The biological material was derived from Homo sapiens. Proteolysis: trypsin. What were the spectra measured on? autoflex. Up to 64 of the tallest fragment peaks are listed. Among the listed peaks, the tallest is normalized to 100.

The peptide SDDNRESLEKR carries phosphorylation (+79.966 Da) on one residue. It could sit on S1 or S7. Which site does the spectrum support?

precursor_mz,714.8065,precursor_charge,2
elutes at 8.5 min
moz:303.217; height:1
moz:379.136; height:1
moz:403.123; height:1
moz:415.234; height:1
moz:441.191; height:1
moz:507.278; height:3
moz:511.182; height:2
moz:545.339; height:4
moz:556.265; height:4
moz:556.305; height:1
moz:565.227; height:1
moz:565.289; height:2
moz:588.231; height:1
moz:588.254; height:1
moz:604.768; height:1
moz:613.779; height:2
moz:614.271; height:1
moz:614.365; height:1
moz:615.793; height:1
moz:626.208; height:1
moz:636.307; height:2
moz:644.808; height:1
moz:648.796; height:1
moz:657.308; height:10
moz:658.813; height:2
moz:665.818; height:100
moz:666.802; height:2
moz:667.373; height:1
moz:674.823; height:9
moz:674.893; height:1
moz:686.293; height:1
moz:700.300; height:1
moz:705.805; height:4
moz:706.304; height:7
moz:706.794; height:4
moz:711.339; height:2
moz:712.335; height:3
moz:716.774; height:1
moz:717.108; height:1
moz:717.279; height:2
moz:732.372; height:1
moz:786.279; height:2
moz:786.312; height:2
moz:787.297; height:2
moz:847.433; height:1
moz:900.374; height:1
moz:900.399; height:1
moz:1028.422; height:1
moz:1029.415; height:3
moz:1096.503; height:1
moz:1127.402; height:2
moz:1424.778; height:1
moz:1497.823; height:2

The residue carrying it is S7: SDDNRES(ph)LEKR. The assignment to S7 agrees with y8 2+ at 556.265, y5 at 712.335 and b6 at 717.279, while the assignment to S1 does not.

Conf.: 0.99
Peaks accounted for: 415.234 (y3-NH3), 507.278 (y8-H3PO4 2+), 545.339 (y4), 556.265 (y8 2+), 588.231 (b5), 604.768 (y9-H2O 2+), 613.779 (y9 2+), 614.365 (y5-H3PO4), 665.818 (prec-H3PO4 2+), 705.805 (prec-H2O 2+), 706.304 (prec-H2O 2+ 13C), 712.335 (y5), 717.279 (b6), 1028.422 (b9-H3PO4)